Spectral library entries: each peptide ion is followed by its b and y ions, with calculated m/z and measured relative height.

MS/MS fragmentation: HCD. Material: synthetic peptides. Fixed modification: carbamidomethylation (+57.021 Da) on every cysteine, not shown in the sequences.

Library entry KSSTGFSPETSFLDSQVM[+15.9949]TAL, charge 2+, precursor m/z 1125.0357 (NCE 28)
[132.10,3] y1
[203.14,4] y2
[216.13,5] b2
[303.17,6] b3
[304.19,11] y3
[404.21,10] b4
[451.22,49] y4
[461.24,4] b5
[550.29,14] y5
[555.26,2] b11++
[608.30,54] b6
[628.79,3] b12++
[685.34,7] b13++
[695.34,100] b7
[742.85,16] b14++
[765.38,6] y7
[786.36,21] b15++
[792.39,4] b8
[850.39,28] b16++
[880.41,2] y8
[899.93,41] b17++
[921.43,29] b9
[973.45,17] b18++
[993.49,7] y9
[1022.48,24] b10
[1023.97,13] b19++
[1059.49,11] b20++
[1109.51,21] b11
[1140.56,4] y10
[1227.59,2] y11
[1256.58,19] b12
[1369.66,22] b13
[1484.69,10] b14
[1554.74,4] y14

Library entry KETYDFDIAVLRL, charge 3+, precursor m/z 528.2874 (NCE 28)
[132.10,4] y1
[250.68,4] y4++
[258.14,1] b2
[286.20,4] y5++
[288.20,5] y2
[319.15,1] b5++
[342.74,5] y6++
[359.19,3] b3
[401.29,37] y3
[450.19,8] b7++
[500.36,59] y4
[506.73,2] b8++
[522.26,5] b4
[542.25,2] b9++
[571.39,100] y5
[637.28,19] b5
[684.48,13] y6
[726.38,3] b12++
[784.35,7] b6
[799.50,5] y7
[899.38,80] b7
[1012.46,16] b8
[1083.50,6] b9

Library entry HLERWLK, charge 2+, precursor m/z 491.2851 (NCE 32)
[147.11,21] y1
[251.15,57] b2
[260.20,5] y2
[268.65,7] b4++
[361.69,17] b5++
[380.19,4] b3
[418.23,33] b6++
[422.76,5] y6++
[446.28,4] y3
[536.29,10] b4
[602.38,13] y4
[722.37,11] b5
[731.42,90] y5
[835.46,17] b6
[844.50,100] y6

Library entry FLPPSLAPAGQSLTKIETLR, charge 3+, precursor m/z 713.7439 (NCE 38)
[175.12,20] y1
[261.16,20] b2
[288.20,6] y2
[380.24,9] y6++
[389.25,16] y3
[430.76,8] y7++
[518.29,34] y4
[530.82,11] y9++
[623.36,13] y11++
[631.38,57] y5
[658.88,9] y12++
[707.41,100] y13++
[742.93,27] y14++
[759.47,31] y6
[799.47,10] y15++
[842.98,11] y16++
[860.52,55] y7
[891.51,11] y17++
[940.04,10] y18++
[973.60,16] y8
[1060.64,27] y9
[1245.72,10] y11
[1413.81,43] y13
[1684.96,6] y16

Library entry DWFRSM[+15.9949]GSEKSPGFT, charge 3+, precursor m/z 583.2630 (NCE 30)
[120.07,65] y1
[267.13,11] y2
[302.11,33] b2
[421.21,29] y4
[508.24,7] y5
[572.25,2] y11++
[605.28,8] b4
[620.77,2] b10++
[636.34,5] y6
[650.30,20] y12++
[664.29,24] b11++
[723.84,100] y13++
[741.33,27] b13++
[765.38,5] y7
[814.86,9] b14++
[839.35,2] b6
[852.41,2] y8
[896.37,4] b7
[909.43,4] y9
[983.40,3] b8
[1112.45,8] b9
[1240.54,2] b10

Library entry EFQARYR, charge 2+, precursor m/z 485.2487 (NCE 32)
[175.12,36] y1
[277.12,7] b2
[283.16,4] y4++
[338.18,28] y2
[347.19,13] y5++
[405.18,4] b3
[420.73,100] y6++
[494.28,2] y3
[565.32,10] y4
[632.32,15] b5
[693.38,9] y5
[795.38,11] b6
[840.45,1] y6

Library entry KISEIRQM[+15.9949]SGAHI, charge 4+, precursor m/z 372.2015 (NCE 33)
[132.10,24] y1
[199.11,4] y4++
[242.19,16] b2
[269.16,100] y2
[329.22,12] b3
[340.20,31] y3
[364.23,38] b6++
[397.22,55] y4
[428.26,67] b7++
[458.26,17] b4
[484.25,32] y5
[571.34,5] b5
[579.29,7] y10++